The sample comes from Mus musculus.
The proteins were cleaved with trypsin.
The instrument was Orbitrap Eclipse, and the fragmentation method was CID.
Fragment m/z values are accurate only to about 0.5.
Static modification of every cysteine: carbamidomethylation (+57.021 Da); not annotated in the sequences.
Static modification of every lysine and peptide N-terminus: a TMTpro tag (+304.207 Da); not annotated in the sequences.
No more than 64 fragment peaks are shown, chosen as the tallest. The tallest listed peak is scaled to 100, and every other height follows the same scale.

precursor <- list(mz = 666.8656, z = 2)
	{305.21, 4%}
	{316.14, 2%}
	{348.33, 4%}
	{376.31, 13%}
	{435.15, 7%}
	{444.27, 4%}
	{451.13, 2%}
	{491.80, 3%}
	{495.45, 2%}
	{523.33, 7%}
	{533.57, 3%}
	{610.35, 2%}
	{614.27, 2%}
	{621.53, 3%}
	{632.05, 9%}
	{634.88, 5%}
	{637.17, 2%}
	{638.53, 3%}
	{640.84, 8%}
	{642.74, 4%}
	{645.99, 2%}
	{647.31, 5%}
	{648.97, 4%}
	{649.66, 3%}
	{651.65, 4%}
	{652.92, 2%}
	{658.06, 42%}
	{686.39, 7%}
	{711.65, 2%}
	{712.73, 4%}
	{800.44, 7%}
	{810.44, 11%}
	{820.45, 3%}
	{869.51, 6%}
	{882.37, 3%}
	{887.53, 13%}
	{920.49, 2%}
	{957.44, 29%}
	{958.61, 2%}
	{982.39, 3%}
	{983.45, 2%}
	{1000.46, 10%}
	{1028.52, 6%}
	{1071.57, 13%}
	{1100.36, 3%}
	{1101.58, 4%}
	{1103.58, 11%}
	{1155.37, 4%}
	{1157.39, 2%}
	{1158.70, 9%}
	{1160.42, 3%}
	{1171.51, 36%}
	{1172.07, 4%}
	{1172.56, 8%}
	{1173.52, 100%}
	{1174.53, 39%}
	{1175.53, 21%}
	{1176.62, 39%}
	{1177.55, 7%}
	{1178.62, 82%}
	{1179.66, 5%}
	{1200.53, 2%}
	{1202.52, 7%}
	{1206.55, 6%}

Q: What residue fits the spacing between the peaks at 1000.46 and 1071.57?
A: The match is alanine (A): gap 71.11, residue mass 71.04.

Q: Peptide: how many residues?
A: A total of 9 residues.

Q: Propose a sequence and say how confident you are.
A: AFYNSLASR
Reliability: very strong

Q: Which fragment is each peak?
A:
y3-NH3 316.14
a1 348.33
b1 376.31
a2 495.45
b2 523.33
y6 647.31
precursor-H2O²⁺ 658.06
b3 686.39
b4 800.44
y7 810.44
b5-H2O 869.51
b5 887.53
y8 957.44
y8+i 958.61
b6 1000.46
b7 1071.57
b8 1158.70

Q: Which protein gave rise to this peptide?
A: Isoform 2 of C-terminal-binding protein 2 (Ctbp2, P56546-2), residues 66 to 74; the same sequence is also encoded elsewhere (other genes: 1).